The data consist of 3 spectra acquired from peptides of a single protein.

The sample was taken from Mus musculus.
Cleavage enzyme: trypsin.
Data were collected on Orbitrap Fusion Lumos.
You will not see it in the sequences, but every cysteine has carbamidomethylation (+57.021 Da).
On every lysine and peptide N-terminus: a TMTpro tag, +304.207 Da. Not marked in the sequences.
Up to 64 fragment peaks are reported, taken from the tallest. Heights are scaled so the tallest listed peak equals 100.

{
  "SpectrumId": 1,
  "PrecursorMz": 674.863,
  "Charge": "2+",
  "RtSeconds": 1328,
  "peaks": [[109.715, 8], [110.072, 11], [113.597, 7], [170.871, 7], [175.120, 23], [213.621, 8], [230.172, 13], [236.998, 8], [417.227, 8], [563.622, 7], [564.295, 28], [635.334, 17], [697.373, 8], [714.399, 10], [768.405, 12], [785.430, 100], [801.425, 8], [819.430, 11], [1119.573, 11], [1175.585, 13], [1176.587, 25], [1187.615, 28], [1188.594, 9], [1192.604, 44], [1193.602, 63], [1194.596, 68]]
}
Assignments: y(1) = 175.120, y(3) = 417.227, y(6) = 714.399, y(7) = 785.430, b(3) = 564.295, b(4) = 635.334, b(6) = 819.430, y(6)-NH3 = 697.373, y(7)-NH3 = 768.405, b(6)-H2O = 801.425
Ranked matches:
1. GSDAPSLQNR - 99%

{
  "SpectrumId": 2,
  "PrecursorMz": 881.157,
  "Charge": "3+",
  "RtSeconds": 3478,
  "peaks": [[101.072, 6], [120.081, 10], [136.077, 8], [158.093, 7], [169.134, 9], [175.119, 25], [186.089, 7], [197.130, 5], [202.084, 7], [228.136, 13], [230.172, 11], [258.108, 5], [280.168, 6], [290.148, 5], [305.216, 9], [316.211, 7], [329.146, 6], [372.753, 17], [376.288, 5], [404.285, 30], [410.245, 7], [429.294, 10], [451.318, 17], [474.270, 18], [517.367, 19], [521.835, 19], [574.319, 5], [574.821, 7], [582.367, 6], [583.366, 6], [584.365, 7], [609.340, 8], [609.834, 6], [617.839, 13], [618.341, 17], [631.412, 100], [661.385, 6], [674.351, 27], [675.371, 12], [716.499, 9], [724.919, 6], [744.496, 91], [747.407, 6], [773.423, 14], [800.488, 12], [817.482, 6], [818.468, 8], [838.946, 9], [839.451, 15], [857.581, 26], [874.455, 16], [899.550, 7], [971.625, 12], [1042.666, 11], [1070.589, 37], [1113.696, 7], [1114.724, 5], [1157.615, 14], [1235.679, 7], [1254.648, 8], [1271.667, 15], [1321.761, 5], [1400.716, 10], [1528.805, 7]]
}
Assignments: y(1) = 175.119, y(2) = 290.148, y(4) = 474.270, y(6) = 674.351, y(7) = 773.423, y(10) = 1070.589, y(11) = 1157.615, y(12) = 1271.667, y(13) = 1400.716, b(1) = 404.285, b(2) = 517.367, b(3) = 631.412, b(4) = 744.496, b(5) = 857.581, b(6) = 971.625, b(7) = 1042.666, b(8) = 1113.696, y(1)-NH3 = 158.093, y(12)-NH3 = 1254.648, a(1) = 376.288, a(4) = 716.499, PV-CO internal = 169.134, NA internal = 186.089, PV internal = 197.130, NS internal = 202.084, IN internal = 228.136, QE internal = 258.108, AQE internal = 329.146, Q immonium = 101.072, tag ion = 305.216
Ranked matches:
1. VINIINAAQENSPVTVAEALDR - 99%

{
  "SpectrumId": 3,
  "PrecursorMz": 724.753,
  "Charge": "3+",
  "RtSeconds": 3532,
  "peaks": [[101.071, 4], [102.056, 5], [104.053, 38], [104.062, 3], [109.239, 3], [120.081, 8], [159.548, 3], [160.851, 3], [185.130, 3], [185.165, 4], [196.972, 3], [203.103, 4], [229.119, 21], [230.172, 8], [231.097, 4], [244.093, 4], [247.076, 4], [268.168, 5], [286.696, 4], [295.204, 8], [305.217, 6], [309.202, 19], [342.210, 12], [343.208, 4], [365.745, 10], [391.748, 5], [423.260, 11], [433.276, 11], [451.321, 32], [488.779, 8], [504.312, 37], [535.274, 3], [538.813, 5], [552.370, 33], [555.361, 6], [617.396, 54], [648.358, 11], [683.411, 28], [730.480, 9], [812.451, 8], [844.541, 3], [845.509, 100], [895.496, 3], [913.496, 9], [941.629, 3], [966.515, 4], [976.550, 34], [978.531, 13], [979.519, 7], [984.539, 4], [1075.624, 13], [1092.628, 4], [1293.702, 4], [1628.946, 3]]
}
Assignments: y(1) = 451.321, y(2) = 552.370, y(3) = 683.411, y(3)^2+ = 342.210, y(4) = 812.451, y(5) = 913.496, y(6) = 984.539, b(1) = 433.276, b(2) = 504.312, b(3) = 617.396, b(4) = 730.480, b(5) = 845.509, b(6) = 976.550, b(7) = 1075.624, y(5)-H2O = 895.496, AI internal = 185.130, TE-CO internal = 203.103, ID internal = 229.119, TE internal = 231.097, DM internal = 247.076, Q immonium = 101.071, E immonium = 102.056, M immonium = 104.053, tag ion = 305.217
Ranked matches:
1. QAIIDMVLATEMTK - 99%

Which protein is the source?
High affinity cAMP-specific and IBMX-insensitive 3',5'-cyclic phosphodiesterase 8B (Pde8b, E9Q4S1).

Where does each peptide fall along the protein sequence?
GSDAPSLQNR (407-416), VINIINAAQENSPVTVAEALDR (436-457), QAIIDMVLATEMTK (698-711).

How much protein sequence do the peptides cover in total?
Together they cover 46 out of 865 residues (5%).